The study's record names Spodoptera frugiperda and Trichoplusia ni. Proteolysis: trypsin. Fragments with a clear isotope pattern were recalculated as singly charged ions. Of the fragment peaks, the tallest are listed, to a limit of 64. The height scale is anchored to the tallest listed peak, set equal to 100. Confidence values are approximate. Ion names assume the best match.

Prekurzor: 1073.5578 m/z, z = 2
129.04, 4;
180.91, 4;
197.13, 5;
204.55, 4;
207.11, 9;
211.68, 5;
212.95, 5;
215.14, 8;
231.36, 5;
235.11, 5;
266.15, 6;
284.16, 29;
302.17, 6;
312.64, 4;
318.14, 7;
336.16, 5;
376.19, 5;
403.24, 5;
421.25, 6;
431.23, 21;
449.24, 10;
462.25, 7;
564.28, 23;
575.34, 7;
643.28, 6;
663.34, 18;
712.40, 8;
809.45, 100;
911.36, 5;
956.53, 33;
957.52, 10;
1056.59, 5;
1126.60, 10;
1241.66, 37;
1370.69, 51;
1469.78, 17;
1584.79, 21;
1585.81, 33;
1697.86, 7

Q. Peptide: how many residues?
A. Number of residues: 19.

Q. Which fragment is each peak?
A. {"b2-H2O": 197.13, "b2": 215.14, "b3-H2O": 284.16, "b3": 302.17, "int(TSF-H2O)": 318.14, "int(TSF)": 336.16, "int(FLD)": 376.19, "a4": 421.25, "b4-H2O": 431.23, "b4": 449.24, "y4": 462.25, "int(PHLTD)": 564.28, "y5": 575.34, "y6": 712.40, "y7": 809.45, "y8": 956.53, "y11": 1241.66, "y12": 1370.69, "y13": 1469.78, "y14": 1584.79, "y14 iso1": 1585.81, "y15": 1697.86}

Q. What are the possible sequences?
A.
#1 LTSFLDVEDAVFPHLTDVK [99%]